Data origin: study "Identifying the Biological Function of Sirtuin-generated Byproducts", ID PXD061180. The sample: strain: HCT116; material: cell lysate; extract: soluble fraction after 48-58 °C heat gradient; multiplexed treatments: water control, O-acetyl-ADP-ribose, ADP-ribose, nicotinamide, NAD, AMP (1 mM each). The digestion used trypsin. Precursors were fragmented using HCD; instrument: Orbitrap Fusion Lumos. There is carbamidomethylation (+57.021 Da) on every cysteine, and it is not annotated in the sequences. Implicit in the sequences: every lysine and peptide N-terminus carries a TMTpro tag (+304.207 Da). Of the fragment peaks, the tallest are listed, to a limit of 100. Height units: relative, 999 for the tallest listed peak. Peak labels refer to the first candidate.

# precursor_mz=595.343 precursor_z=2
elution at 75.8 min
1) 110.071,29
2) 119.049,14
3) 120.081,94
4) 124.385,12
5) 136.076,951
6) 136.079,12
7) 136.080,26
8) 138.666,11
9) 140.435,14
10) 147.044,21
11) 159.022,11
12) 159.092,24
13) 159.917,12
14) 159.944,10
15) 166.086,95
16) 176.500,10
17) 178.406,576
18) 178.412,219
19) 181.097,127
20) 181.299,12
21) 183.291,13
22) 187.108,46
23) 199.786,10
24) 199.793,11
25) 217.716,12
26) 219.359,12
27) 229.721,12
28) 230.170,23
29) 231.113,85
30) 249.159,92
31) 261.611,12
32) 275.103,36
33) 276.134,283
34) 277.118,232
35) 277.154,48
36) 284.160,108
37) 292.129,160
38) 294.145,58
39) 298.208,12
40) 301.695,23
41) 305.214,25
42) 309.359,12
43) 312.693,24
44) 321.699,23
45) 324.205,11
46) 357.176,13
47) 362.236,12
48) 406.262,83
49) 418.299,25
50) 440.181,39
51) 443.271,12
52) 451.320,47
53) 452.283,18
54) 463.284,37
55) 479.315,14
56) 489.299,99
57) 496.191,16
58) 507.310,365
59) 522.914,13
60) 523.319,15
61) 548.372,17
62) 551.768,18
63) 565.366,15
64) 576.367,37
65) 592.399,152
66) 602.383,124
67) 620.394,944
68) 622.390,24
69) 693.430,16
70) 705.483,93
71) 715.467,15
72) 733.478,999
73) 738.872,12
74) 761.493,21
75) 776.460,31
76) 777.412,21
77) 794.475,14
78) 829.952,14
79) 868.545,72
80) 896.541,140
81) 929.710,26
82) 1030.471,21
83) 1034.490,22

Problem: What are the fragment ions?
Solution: y1 +F = 166.086, y2 +Q = 294.145, b1 +T = 406.262, b2 +T = 507.310, b3 +I = 620.394, b4 +L = 733.478, b5 +Y = 896.541, y2-H2O = 276.134, y2-NH3 = 277.118, y3-NH3 = 440.181, b2-H2O = 489.299, b3-H2O = 602.383, b4-H2O = 715.467, a2 = 479.315, a3 = 592.399, a4 = 705.483, a5 = 868.545, internal LY-CO = 249.159, internal LY = 277.154, internal YQ = 292.129, imm. F = 120.081, imm. Y = 136.076, tag ion = 305.214

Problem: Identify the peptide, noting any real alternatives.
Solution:
1. TTILYQF [99%]

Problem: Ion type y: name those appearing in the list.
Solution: y1 and y2.

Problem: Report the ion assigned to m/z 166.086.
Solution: The signal at m/z 166.086 is annotated y1: the last residue (F), charge 1+.